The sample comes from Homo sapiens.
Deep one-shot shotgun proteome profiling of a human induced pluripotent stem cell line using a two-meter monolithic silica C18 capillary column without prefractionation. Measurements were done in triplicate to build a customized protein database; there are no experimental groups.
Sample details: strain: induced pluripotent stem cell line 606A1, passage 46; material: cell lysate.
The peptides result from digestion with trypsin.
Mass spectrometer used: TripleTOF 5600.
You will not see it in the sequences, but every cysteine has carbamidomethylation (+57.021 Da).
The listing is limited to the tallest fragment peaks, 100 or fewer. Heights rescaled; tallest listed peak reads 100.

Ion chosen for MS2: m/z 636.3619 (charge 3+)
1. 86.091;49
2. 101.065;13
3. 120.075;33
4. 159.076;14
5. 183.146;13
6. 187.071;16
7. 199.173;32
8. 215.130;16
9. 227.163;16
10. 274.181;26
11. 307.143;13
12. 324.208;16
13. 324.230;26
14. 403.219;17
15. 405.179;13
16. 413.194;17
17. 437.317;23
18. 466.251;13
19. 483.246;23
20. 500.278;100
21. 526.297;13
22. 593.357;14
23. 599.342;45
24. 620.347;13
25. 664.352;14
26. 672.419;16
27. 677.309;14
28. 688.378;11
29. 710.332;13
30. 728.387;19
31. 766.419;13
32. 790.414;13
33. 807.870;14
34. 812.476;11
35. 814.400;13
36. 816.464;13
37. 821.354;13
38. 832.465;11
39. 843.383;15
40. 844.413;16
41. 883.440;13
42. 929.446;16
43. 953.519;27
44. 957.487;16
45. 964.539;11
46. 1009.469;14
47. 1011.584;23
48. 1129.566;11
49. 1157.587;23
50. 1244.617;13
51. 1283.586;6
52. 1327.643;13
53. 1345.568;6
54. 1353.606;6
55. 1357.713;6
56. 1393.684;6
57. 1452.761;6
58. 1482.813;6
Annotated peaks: y4 500.278 | y5 599.342 | y6 728.387 | y10 1157.587 | y11 1244.617 | y12 1357.713 | b3 324.230 | b4 437.317 | y13-18 1452.761 | y15-17(2+) 832.465
ID: LIPLLLSSLNDEVPEVR
Match probability: 99%
Share of listed intensity explained: 27%
Protein: Dynein axonemal assembly factor 5 (DNAAF5, Q86Y56)
Species: Homo sapiens
Residues the ladder does not order: L1-P3, S8-D11, P14-R17